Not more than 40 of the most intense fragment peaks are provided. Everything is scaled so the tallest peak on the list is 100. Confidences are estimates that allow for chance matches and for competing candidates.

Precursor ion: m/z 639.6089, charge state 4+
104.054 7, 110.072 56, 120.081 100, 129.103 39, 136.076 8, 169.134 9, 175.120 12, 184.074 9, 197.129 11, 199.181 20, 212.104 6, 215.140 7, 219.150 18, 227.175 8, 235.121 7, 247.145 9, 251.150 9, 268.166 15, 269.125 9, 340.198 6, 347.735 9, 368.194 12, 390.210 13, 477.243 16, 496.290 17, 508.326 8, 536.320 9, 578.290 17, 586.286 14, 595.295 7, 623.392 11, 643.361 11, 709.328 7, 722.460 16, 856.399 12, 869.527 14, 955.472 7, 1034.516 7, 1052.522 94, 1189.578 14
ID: LLKPNGVFVATLLHPVFMTSGASR (99%)
Modified residues: none
Formula: C118H191N31O30S
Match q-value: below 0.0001
Species: Neurospora crassa
Measured neutral mass: 2554.406 Da
Marked peaks:
104.054 7 [imm(M)], 110.072 56 [imm(H)], 120.081 100 [imm(F)], 129.103 39 [?], 136.076 8 [?], 169.134 9 [b3-H2O^2], 175.120 12 [y1], 184.074 9 [?], 197.129 11 [int. PV], 199.181 20 [a2], 212.104 6 [int. PN], 215.140 7 [int. TL], 219.150 18 [int. VF-CO], 227.175 8 [b2], 235.121 7 [int. HP], 247.145 9 [int. VF], 251.150 9 [int. LH], 268.166 15 [?], 269.125 9 [int. PNG], 340.198 6 [int. KPN], 347.735 9 [?], 368.194 12 [int. PNGV], 390.210 13 [y4], 477.243 16 [y5], 496.290 17 [?], 508.326 8 [?], 536.320 9 [?], 578.290 17 [y6], 586.286 14 [y11-H2O^2], 595.295 7 [y11^2], 623.392 11 [b6], 643.361 11 [?], 709.328 7 [y7], 722.460 16 [b7], 856.399 12 [y8], 869.527 14 [b8], 955.472 7 [y9], 1034.516 7 [y10-H2O], 1052.522 94 [y10], 1189.578 14 [y11]

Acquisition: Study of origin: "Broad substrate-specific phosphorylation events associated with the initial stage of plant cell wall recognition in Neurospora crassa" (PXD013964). The sample originates from Neurospora crassa. The sample: strain: FGSC 2489; genotype: wild type; medium: Vogel's salts, pre-grown on 2% sucrose; treatment: cellobiose; dose: 0.5%; time: 2 minute. Cleavage enzyme: trypsin. Instrument for these spectra: Q Exactive.